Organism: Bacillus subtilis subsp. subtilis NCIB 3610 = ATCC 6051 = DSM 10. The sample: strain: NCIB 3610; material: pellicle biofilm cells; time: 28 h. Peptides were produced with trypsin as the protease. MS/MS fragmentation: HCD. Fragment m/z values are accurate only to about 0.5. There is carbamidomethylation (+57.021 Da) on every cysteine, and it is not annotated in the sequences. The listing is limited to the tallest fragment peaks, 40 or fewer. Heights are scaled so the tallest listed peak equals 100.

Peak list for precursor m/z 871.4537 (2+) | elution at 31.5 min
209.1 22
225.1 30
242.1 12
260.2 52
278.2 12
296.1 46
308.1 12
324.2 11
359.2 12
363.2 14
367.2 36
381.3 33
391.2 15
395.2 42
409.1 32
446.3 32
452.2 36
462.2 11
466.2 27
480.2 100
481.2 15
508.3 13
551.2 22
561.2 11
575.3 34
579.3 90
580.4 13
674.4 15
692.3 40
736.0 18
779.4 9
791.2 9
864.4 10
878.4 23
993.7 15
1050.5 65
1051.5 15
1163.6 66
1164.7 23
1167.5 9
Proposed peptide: IASHAVIGDSTDESVLK
Assignment confidence: 99%
Competing matches: none
Formula: C74H124N20O28
Monoisotopic mass: 1740.8894 Da
Labelled peaks:
- 480.2: b5
- 579.3: b6
- 1163.6: y11
- 1050.5: y10
- 260.2: y2
- 692.3: b7
- 452.2: a5
- 575.3: y5
- 409.1: b4
- 446.3: y4
- 878.4: y8
- 1164.7: y11 M+1
- 551.2: a6
- 736.0: y14^2+
- 391.2: b4-H2O
- 674.4: b7-H2O
- 481.2: b5 M+1
- 1051.5: y10 M+1
- 580.4: b6 M+1
- 242.1: y2-H2O
- 359.2: y3
- 462.2: b5-H2O
- 561.2: b6-H2O
- 864.4: b9
- 779.4: y15^2+
- 1167.5: b12